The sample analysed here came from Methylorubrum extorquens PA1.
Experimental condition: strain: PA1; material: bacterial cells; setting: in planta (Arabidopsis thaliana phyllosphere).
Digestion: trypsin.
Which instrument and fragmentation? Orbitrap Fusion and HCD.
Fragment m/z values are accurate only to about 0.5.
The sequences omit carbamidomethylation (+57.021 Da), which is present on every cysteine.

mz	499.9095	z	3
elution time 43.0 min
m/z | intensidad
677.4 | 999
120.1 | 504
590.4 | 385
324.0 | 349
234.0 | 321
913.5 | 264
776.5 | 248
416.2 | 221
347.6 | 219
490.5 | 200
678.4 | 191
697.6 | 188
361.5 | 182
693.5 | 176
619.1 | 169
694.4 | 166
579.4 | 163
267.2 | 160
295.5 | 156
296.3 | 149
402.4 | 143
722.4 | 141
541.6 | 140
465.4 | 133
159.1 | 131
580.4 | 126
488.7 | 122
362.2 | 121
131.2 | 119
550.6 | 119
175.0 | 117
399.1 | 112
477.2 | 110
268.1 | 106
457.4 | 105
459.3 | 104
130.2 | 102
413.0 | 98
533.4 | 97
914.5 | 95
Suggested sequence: NFHWHVSGPNFR
Estimated confidence: high, 99%
Other candidates: n/a
Molecular formula: C70H92N22O16; Precursor mass error: +0.3 ppm; Cleavages seen: 8 of 11; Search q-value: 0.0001; Order not fixed by the main ion series: N1-F2, P9-F11
Fragment ions: y6 at 677.4; immonium F at 120.1; y5 at 590.4; a2 at 234.0; y8 at 913.5; y7 at 776.5; y6 13C at 678.4; y10^2 at 619.1; y4^2 at 267.2; b6-H2O^2 at 402.4; b5 at 722.4; immonium W at 159.1; y9^2 at 550.6; y1 at 175.0; y8^2 at 457.4; y10^3 at 413.0; y4 at 533.4; y8 13C at 914.5